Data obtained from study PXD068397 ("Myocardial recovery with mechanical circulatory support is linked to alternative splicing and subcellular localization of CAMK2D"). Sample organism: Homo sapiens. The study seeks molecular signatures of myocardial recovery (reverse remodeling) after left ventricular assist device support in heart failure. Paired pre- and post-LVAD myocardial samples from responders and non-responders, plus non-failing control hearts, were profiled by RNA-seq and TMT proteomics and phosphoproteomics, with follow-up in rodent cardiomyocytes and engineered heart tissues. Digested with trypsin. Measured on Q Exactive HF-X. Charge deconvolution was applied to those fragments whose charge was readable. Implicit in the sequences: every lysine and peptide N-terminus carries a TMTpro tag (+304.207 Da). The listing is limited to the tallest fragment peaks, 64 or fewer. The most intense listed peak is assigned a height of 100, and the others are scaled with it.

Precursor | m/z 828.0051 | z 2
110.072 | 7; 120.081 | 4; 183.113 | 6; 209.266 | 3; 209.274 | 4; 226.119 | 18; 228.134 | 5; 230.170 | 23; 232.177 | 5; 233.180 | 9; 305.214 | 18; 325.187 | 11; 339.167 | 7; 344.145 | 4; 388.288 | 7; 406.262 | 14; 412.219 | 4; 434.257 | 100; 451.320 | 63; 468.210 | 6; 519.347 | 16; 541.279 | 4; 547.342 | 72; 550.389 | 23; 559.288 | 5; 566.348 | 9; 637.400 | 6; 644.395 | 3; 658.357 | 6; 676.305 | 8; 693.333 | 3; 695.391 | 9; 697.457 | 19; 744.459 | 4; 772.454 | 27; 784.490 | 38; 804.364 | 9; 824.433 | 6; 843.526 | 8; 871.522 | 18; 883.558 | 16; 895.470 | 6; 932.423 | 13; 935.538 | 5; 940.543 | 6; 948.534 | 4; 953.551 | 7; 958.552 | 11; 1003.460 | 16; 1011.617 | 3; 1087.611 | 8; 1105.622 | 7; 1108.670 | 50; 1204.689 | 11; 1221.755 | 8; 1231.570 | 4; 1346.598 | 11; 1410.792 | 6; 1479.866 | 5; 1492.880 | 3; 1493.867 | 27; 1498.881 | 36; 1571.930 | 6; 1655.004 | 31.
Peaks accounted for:
* 120.081 = Imm-F
* 226.119 = internal PQ
* 228.134 = internal QV
* 305.214 = whole tag
* 325.187 = internal PQV
* 406.262 = a1
* 412.219 = internal PQVS
* 434.257 = b1
* 451.320 = y1
* 519.347 = a2
* 547.342 = b2
* 550.389 = y2
* 559.288 = internal PQVSF
* 644.395 = b3
* 658.357 = internal PQVSFV
* 697.457 = y3
* 744.459 = a4
* 772.454 = b4
* 784.490 = y4
* 843.526 = a5
* 871.522 = b5
* 883.558 = y5
* 940.543 = b6-H2O
* 958.552 = b6
* 1011.617 = y6
* 1087.611 = b7-H2O
* 1105.622 = b7
* 1108.670 = y7
* 1204.689 = b8
* 1221.755 = y8
* 1655.004 = precursor
Proposed peptides:
1. ELPQVSFVK - 99%
Modified residues: only the fixed ones; Formula: C65[13C]14H129N13[15N]4O20; Explained intensity: 69%; Bond coverage: 8 of 8; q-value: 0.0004; Protein match: Glutaredoxin-3 (GLRX3, O76003); Position in protein: 59-67; Precursor neutral mass: 1653.996 Da